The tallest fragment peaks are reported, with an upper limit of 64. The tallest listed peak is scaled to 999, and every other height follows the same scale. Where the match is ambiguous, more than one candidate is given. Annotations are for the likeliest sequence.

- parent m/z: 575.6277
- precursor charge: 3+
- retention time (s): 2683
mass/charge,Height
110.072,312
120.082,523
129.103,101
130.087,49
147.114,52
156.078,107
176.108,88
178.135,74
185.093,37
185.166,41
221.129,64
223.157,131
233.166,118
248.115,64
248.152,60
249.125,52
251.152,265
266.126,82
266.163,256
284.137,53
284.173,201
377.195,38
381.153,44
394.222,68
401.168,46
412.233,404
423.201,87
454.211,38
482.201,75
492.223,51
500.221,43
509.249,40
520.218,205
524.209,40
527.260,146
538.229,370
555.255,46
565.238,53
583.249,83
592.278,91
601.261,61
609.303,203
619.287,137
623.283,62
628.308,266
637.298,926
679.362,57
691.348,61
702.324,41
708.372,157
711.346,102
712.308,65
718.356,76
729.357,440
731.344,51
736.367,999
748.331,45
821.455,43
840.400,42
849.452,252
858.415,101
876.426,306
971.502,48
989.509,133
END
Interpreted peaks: 147.114 is y_1, 284.173 is y_2, 412.233 is y_4, 527.260 is y_5, 628.308 is y_6, 729.357 is y_7, 876.426 is y_8, 989.509 is y_9, 251.152 is b_2, 423.201 is b_4, 538.229 is b_5, 637.298 is b_6, 736.367 is b_7, 849.452 is b_8, 129.103 is y_1-H2O, 130.087 is y_1-NH3, 266.163 is y_2-H2O, 394.222 is y_4-H2O, 509.249 is y_5-H2O, 711.346 is y_7-H2O, 858.415 is y_8-H2O, 971.502 is y_9-H2O, 520.218 is b_5-H2O, 619.287 is b_6-H2O, 718.356 is b_7-H2O, 223.157 is a_2, 609.303 is a_6, 708.372 is a_7, 821.455 is a_8, 221.129 is internal-FT-CO, 249.125 is internal-FT, 266.126 is internal-GAH, 381.153 is internal-DGAH, 401.168 is internal-LGDD, 110.072 is immonium H, 120.082 is immonium F
Rank 1: HLGDDVVLFTTDGAHK
Confidence in the match: high
Not ruled out: none
Modified residues: none | Formula: C76H117N21O25 | Monoisotopic mass: 1723.8529 Da | Error: +4.8 ppm | From protein: Beta-galactosidase (GLB1, P16278) | Stretches of unproven order: H1-L2, G3-D4, G13-A14

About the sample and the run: The sample was prepared from Homo sapiens. MS2 fragmentation method: HCD.